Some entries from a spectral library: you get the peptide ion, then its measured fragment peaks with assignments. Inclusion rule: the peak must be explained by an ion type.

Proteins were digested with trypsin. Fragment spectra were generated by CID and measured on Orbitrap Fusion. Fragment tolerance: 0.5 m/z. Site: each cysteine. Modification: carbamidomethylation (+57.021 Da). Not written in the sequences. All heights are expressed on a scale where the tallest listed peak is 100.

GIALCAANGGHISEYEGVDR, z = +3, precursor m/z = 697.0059
242.2;13.6 b(3)|355.3;10.3 b(4)|446.2;21.7 y(4)
447.4;5.0 y(4) 13C|515.4;12.3 b(5)|575.2;10.9 y(5)
579.2;22.3 y(16)+++|586.3;11.5 b(6)|587.5;4.8 b(6) 13C
616.9;36.5 y(17)+++|640.6;63.1 y(18)+++|657.3;8.7 b(7)
658.5;4.1 b(7) 13C|660.0;26.7 y(12)++|717.1;23.9 y(13)++
738.4;14.5 y(6)|739.5;6.1 y(6) 13C|752.6;45.9 y(14)++
787.9;57.4 y(15)++|822.6;11.7 b(16)++|867.8;100.0 y(16)++
924.7;69.3 y(17)++|954.4;8.0 y(8)|960.2;80.3 y(18)++
Probability: 99%

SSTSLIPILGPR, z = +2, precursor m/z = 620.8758
272.3;2.7 y(2)|329.2;7.0 y(3)|345.2;2.5 b(4)-H2O
440.2;9.2 y(8)++|442.3;3.2 y(4)|458.2;14.5 b(5)-H2O
459.2;2.5 b(5)-H2O 13C|476.2;10.8 b(5)|477.2;3.1 b(5) 13C
525.0;22.1 y(10)-H2O++|534.0;8.5 y(10)++|555.4;2.4 y(5)
571.3;21.8 b(6)-H2O|572.3;4.9 b(6)-H2O 13C|589.3;39.6 b(6)
590.4;10.4 b(6) 13C|612.1;11.8 prec-H2O++|652.4;100.0 y(6)
653.4;31.9 y(6) 13C|765.6;43.2 y(7)|766.6;17.1 y(7) 13C
799.4;2.2 b(8)|878.7;6.5 y(8)|879.8;2.8 y(8) 13C
912.6;4.2 b(9)|913.5;2.7 b(9) 13C|965.6;3.7 y(9)
Probability: 99%

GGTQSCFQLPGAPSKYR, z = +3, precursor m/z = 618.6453
326.1;26.3 b(4)-H2O or y(5)++|438.5;69.2 y(8)++|650.3;13.4 y(5)
712.2;38.8 y(12)++|738.4;12.0 b(7)|756.2;100.0 y(13)++
820.2;24.6 y(14)++|875.5;13.5 y(8)|876.4;7.4 y(8) 13C
Probability: 99%

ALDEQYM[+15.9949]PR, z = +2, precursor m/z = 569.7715
272.1;70.8 y(2) or a(3)|419.2;80.1 y(3)|477.8;53.7 y(7)++
534.4;24.5 y(8)++|557.3;37.4 b(5)|560.4;100.0 prec-H2O++
582.3;66.5 y(4)|583.3;23.7 y(4) 13C|703.3;19.5 b(6)-NH3
710.3;40.3 y(5)|839.3;36.9 y(6)|840.4;14.3 y(6) 13C
867.4;58.0 b(7)|868.4;38.1 b(7) 13C|954.4;64.4 y(7)
955.4;28.1 y(7) 13C
Probability: 99%